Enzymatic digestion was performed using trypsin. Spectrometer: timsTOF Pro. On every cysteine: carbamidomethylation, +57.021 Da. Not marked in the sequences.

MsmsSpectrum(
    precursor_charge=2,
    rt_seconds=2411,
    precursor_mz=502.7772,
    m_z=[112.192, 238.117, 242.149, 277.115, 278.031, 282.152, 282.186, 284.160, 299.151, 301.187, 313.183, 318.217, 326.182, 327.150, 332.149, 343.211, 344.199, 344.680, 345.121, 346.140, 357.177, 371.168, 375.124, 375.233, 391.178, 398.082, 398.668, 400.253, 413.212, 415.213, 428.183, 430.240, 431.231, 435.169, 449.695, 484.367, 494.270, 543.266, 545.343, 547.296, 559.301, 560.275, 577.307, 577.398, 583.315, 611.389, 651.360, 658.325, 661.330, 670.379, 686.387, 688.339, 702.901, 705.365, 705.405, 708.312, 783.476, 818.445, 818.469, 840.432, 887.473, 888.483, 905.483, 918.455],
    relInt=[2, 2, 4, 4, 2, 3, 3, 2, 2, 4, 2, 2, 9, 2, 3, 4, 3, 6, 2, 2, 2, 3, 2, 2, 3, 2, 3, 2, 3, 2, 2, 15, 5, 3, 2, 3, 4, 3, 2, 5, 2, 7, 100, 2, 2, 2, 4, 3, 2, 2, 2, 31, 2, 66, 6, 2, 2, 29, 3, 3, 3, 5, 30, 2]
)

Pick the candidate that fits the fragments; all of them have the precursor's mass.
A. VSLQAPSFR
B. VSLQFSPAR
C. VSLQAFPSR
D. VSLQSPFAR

Select B (VSLQFSPAR). Matched b and y ions: 4 for A, 6 for B, 4 for C and 4 for D.

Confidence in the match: confident
Interpreted peaks: y5 at 577.307; y6 at 705.365; y6-NH3 at 688.339; y8 at 905.483; y7 at 818.445; y4 at 430.240; y3-NH3 at 326.182; y5-NH3 at 560.275; y3 at 343.211; LQ internal at 242.149; parent-NH3 2+ at 494.270; y8-H2O at 887.473; y4-NH3 at 413.212; y5-H2O at 559.301